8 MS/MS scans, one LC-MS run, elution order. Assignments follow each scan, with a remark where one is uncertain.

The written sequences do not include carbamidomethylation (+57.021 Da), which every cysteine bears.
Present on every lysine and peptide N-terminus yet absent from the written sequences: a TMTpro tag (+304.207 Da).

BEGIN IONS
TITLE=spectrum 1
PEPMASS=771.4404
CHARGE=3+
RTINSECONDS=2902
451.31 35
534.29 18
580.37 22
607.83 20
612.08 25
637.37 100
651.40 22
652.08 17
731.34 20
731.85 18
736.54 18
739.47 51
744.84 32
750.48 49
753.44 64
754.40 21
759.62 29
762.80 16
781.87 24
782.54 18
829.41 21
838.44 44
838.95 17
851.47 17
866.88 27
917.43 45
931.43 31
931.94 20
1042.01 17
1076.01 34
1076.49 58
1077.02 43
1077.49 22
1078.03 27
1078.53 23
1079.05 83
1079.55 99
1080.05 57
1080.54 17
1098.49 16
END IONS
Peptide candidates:
* KTTQFSCTLGEK (confident, 99%)
Modifications: only the fixed ones
Backbone bonds with an ion: 8 of 11
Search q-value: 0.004
Residues whose order the peaks leave open: K1-Q4
Peaks accounted for: 451.31 = y1 | 534.29 = b4^2 | 580.37 = y2 | 607.83 = b5^2 | 637.37 = y3 | 651.40 = b6^2 | 731.34 = b7^2 | 750.48 = y4 | 781.87 = b8^2 | 829.41 = b9-H2O^2 | 838.44 = b9^2 | 851.47 = y5 | 866.88 = b10^2 | 931.43 = b11^2 | 1098.49 = y7

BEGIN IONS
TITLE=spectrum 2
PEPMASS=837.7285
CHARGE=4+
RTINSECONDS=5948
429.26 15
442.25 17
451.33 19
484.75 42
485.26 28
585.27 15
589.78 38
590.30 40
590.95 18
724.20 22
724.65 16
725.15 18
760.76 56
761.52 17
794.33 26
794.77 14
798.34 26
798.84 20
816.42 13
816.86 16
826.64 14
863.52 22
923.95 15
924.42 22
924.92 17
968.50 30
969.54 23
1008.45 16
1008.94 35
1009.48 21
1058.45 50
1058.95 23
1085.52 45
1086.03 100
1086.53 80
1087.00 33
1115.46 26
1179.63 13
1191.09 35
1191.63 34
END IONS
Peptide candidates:
* HPLMGQPLPLITDYAVQPHVGTGAVK (unlikely, 30%)
Peaks accounted for: 442.25 = b1 | 451.33 = y1 | 484.75 = b6^2 | 585.27 = y9^2 | 590.30 = b8^2 | 724.20 = y18^3 | 794.33 = y20^3 | 816.42 = y13^2 | 924.42 = y15^2 | 968.50 = b6 | 969.54 = b6+i | 1086.03 = y18^2 | 1191.09 = y20^2

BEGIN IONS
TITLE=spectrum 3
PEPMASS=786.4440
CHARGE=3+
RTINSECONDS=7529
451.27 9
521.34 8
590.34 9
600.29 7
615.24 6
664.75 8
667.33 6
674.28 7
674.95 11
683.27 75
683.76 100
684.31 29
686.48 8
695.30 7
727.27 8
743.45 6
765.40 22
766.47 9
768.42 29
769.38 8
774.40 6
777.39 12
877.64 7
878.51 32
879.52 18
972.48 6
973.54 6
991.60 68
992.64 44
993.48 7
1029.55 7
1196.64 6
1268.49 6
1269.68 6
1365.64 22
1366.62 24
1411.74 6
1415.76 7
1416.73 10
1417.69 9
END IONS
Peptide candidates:
* IISFLLPPDESLHSLQSR as its M+1 isotope (probable, 90%)
Modifications: only the fixed ones
Backbone bonds with an ion: 5 of 17
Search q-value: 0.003
Residues whose order the peaks leave open: I1-F4, P8-L12, H13-R18
Peaks accounted for: 590.34 = y5 or a3 | 600.29 = b3-H2O | 674.28 = y12-H2O^2 | 683.76 = y12^2 | 727.27 = y6 | 765.40 = b4 | 766.47 = b4+i | 878.51 = b5 | 879.52 = b5+i | 991.60 = b6 | 992.64 = b6+i | 1268.49 = y11 | 1269.68 = y11+i | 1365.64 = y12 | 1411.74 = b10-H2O

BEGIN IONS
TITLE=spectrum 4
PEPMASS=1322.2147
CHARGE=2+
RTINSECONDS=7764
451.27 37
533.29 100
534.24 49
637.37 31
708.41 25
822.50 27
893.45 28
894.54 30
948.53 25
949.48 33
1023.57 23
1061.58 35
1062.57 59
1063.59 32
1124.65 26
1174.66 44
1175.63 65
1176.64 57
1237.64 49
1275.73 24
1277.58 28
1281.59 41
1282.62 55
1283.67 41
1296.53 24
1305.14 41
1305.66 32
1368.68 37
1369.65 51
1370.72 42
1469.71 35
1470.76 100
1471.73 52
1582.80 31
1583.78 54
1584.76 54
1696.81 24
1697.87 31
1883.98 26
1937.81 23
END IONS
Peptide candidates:
* IN[Deamidated]TQWLLTSGTTEANAWK (probable, 90%)
* INTQ[Deamidated]WLLTSGTTEANAWK (unlikely, 5%)
Modifications: deamidation on N2
Backbone bonds with an ion: 11 of 17
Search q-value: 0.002
Residues whose order the peaks leave open: I1-N2, T3-W5, G10-E13
Peaks accounted for for the first candidate: 451.27 = y1 | 533.29 = b2 | 637.37 = y2 | 708.41 = y3 | 822.50 = y4 | 893.45 = y5 | 948.53 = b5 | 1061.58 = b6 | 1174.66 = b7 | 1275.73 = b8 | 1281.59 = y9 | 1368.68 = y10 | 1469.71 = y11 | 1582.80 = y12

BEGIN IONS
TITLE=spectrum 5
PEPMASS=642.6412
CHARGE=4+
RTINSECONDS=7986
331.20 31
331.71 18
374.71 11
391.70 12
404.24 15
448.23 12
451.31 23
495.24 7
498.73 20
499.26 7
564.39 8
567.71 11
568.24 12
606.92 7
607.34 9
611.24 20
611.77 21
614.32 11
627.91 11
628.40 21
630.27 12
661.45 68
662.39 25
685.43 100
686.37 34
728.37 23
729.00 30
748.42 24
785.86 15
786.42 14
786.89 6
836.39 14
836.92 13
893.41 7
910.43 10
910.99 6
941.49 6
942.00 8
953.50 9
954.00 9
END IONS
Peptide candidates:
* VPLAPITDPQQLQLSPLK as its M+1 isotope (confident, 98%)
Modifications: only the fixed ones
Backbone bonds with an ion: 12 of 17
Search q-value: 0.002
Residues whose order the peaks leave open: P2-L3, P9-L12, Q13-L14
Peaks accounted for: 331.20 = y3^2 | 374.71 = y4^2 | 404.24 = b1 | 451.31 = y1 | 495.24 = y6^2 | 564.39 = y2 | 614.32 = b3 | 661.45 = y3 | 662.39 = y3+i | 685.43 = b4 | 686.37 = b4+i | 728.37 = y10^2 | 748.42 = y4 | 785.86 = y11^2 | 836.39 = y12^2 | 893.41 = y13^2 | 942.00 = y14^2 | 953.50 = b15^2

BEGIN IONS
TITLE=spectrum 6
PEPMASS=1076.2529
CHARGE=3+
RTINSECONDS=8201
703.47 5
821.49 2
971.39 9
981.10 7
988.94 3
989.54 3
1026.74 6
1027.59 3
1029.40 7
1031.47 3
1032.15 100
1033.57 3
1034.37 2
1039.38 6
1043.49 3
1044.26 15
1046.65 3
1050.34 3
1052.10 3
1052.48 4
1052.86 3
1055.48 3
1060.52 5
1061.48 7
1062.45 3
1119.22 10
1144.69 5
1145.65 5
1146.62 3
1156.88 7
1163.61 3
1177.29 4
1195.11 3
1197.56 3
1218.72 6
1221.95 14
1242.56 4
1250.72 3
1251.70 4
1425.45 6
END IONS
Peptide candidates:
* LTLAPVYTSPQLDMSCPLLQQNK as its M+1 isotope (probable, 90%)
Modifications: only the fixed ones
Backbone bonds with an ion: 5 of 22
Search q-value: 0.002
Residues whose order the peaks leave open: L1-A4, P5-T8, P10-C16, P17-L19, Q20-K23
Peaks accounted for: 703.47 = b4 | 821.49 = y4 | 1032.15 = y15^2 | 1144.69 = y7 | 1163.61 = b8 | 1250.72 = b9

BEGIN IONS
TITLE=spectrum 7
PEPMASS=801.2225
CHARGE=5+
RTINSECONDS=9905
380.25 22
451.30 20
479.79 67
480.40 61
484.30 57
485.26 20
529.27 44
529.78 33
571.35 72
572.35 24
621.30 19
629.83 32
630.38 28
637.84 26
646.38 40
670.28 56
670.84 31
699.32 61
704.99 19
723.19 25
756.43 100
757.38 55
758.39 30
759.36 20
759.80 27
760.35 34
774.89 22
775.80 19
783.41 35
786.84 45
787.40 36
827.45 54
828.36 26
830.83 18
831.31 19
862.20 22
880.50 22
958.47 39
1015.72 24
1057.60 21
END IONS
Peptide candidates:
* AQAALQAVNSVQSGNLALAASAAAVDAGMAM[Oxidation]AGQSPVLR as its M+1 isotope (possible, 45%)
* AQAALQAVNSVQSGNLALAASAAAVDAGM[Oxidation]AMAGQSPVLR as its M+1 isotope (possible, 45%)
Peaks accounted for for the first candidate: 380.25 = b5^2 | 484.30 = y4 | 485.26 = y4+i | 571.35 = y5 | 572.35 = y5+i | 646.38 = b4 | 699.32 = y6 | 756.43 = y7 | 757.38 = y7+i | 759.80 = y15^2 | 827.45 = y8 | 828.36 = y8+i | 830.83 = y17^2 | 958.47 = b7 | 1057.60 = b8

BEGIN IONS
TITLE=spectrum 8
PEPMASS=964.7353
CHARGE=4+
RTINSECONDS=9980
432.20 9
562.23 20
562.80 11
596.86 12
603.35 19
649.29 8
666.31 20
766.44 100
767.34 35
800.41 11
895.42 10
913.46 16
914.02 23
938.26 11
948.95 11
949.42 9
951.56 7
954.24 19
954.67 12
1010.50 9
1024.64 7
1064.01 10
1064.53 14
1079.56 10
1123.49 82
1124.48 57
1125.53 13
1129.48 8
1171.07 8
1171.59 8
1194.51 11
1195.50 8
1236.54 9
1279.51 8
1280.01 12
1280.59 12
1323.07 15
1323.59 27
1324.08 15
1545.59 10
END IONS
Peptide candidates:
* GQLYPFSLSSDVQVATFTLTNSAPMTQSFQER as its M+1 isotope (probable, 85%)
Modifications: only the fixed ones
Backbone bonds with an ion: 14 of 31
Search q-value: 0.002
Residues whose order the peaks leave open: G1-L3, P5-F6, S7-L8, D11-V12, Q13-V14, T16-S22, P24-M25, T26-Q27, S28-F29, Q30-R32
Peaks accounted for: 432.20 = y3 | 562.23 = y4-NH3 or y9^2 | 603.35 = b3 | 666.31 = y5 | 766.44 = b4 | 767.34 = b4+i | 895.42 = y7 | 913.46 = b14^2 | 948.95 = b15^2 | 1010.50 = b6 | 1064.01 = b17-H2O^2 | 1079.56 = b7-H2O | 1123.49 = y9 | 1124.48 = y9+i | 1129.48 = y20^2 | 1171.07 = b19-H2O^2 | 1194.51 = y10 | 1195.50 = y10+i | 1236.54 = y22^2 | 1280.01 = y23^2 | 1280.59 = b9-NH3 | 1323.59 = y24^2 | 1545.59 = y28^2

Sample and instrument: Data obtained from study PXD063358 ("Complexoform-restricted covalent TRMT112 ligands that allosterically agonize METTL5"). Sample organism: Homo sapiens. Recorded for this sample: strain: Ramos; material: cells; extract: streptavidin enrichment of probe-labelled proteins (protein-directed ABPP); method: TMT multiplex, MS3, Orbitrap; multiplexed conditions: DMSO or competitors FWG-1A, FWG-1B, FWG-2A, FWG-2B (50 µM, 3 h) followed by alkyne probes FWG-3A, FWG-3B, FWG-4A, FWG-4B (10 µM, 1 h); fraction: 10. Protease for the digest: trypsin. Fragmentation technique: CID. Fragment masses are of low resolution, good to about 0.5 m/z.